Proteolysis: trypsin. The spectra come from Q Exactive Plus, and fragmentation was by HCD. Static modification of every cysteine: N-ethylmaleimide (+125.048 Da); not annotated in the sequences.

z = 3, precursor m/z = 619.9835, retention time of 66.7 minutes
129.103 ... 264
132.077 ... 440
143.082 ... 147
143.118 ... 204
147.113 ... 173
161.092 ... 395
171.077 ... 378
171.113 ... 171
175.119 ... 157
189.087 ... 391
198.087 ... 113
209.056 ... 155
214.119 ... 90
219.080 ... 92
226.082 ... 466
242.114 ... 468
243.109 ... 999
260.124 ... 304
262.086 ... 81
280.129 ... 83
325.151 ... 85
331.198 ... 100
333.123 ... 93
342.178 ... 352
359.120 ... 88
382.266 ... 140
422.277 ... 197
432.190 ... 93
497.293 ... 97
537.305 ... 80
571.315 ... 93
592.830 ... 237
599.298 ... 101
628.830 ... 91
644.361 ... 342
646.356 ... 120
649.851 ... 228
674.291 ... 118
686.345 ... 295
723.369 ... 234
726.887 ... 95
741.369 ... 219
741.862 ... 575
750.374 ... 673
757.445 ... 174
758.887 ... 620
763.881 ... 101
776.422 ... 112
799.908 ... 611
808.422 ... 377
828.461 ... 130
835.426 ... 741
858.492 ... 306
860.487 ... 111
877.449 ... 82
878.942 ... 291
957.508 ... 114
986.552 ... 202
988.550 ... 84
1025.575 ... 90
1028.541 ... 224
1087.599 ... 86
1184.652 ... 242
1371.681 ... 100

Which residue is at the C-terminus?
Lysine (K).

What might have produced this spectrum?
TSAVQDDIAEYKDFKK - 99%

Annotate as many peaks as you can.
129.103: y_1-H2O | 143.118: int AV-CO | 147.113: y_1 | 161.092: a_2 | 171.077: b_2-H2O | 171.113: int AV | 189.087: b_2 | 242.114: b_3-H2O | 260.124: b_3 | 359.120: int QDD | 422.277: y_3 | 537.305: y_4 | 571.315: y_9^2 | 628.830: y_10^2 | 686.345: y_11^2 | 741.369: y_12-H2O^2 | 741.862: y_12-NH3^2 | 750.374: y_12^2 | 799.908: y_13^2 | 828.461: y_6 | 835.426: y_14^2 | 878.942: y_15^2 | 957.508: y_7 | 1028.541: y_8 | 1371.681: y_11